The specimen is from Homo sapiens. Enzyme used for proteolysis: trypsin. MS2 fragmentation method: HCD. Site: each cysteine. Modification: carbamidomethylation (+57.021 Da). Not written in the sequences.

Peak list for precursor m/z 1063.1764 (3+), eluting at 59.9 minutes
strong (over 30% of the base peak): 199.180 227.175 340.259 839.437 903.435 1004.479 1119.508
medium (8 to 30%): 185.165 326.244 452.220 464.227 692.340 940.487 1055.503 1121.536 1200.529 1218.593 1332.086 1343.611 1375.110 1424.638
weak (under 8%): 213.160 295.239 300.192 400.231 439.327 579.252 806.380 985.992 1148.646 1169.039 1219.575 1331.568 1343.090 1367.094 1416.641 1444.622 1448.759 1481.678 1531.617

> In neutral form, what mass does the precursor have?
That works out to 3186.507 Da: (m/z − 1.00728) × 3.

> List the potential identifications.
LLLVSFDGFRWNYDQDVDTPNLDAM(+15.99)AR
Conf.: 0.99

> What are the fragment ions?
int. LV-CO	185.165
a(2)	199.180
int. LV	213.160
b(2)	227.175
int. LVS	300.192
int. LLV	326.244
b(3)	340.259
y(4)-CH4SO	400.231
b(4)	439.327
y(8)^2	452.220
y(4)	464.227
y(5)	579.252
y(6)	692.340
y(7)	806.380
y(8)-CH4SO	839.437
y(8)	903.435
y(9)-CH4SO	940.487
y(9)	1004.479
y(10)-CH4SO	1055.503
y(10)	1119.508
b(10)	1148.646
y(20)^2	1200.529
y(22)^2	1331.568
y(23)^2	1375.110
y(24)^2	1424.638
y(13)-NH3	1444.622
b(12)	1448.759

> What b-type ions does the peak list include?
b2, b3, b4, b10 and b12.

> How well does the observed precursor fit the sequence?
m/z (calc) = 1063.1766; error = -0.2 ppm.

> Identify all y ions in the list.
y4, y5, y6, y7, y8, y9, y10, y20, y22, y23 and y24.